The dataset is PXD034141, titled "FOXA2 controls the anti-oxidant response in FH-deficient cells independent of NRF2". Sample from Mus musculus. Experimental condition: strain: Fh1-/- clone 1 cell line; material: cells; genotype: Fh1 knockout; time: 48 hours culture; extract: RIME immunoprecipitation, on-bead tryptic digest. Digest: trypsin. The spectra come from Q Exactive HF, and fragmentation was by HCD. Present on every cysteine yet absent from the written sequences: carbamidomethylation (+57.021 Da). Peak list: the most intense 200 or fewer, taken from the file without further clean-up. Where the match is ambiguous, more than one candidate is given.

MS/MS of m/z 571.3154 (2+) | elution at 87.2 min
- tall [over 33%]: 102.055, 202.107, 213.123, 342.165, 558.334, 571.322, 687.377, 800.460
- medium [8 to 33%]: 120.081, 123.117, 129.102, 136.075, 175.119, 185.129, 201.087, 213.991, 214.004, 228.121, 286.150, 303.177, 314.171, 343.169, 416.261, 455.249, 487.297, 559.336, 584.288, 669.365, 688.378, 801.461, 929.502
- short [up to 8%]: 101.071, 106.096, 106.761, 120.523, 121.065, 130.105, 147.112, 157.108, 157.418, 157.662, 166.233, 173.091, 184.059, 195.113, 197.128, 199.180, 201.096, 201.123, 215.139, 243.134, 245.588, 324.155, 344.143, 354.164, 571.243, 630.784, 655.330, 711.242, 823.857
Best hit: (fo)-LAELEAALQR
Confidence: highly likely, 90%
PTMs: formylation on the N-terminus
Formula: C49H84N14O17
Matched intensity: 67%
Bond coverage: 8 of 9
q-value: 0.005
From protein: Keratin, type II cytoskeletal 8 (Krt8, P11679)
Protein's organism: Mus musculus
Neutral mass: 1140.616 Da
Peak annotations:
mz,ion
687.38,y6
558.33,y5
213.12,b2
342.17,b3
800.46,y7
102.06,immonium E
201.09,internal-AE
487.30,y4
175.12,y1
416.26,y3
688.38,y6 M+1
801.46,y7 M+1
559.34,y5 M+1
303.18,y2
455.25,b4
314.17,a3
929.50,y8
669.37,y6-18
286.15,y2-17
185.13,a2
343.17,b3 M+1
584.29,b5
243.13,internal-EL
215.14,internal-EL-28
195.11,b2-18
101.07,immonium Q
173.09,internal-AE-28
655.33,b6
324.16,b3-18
157.11,y1-18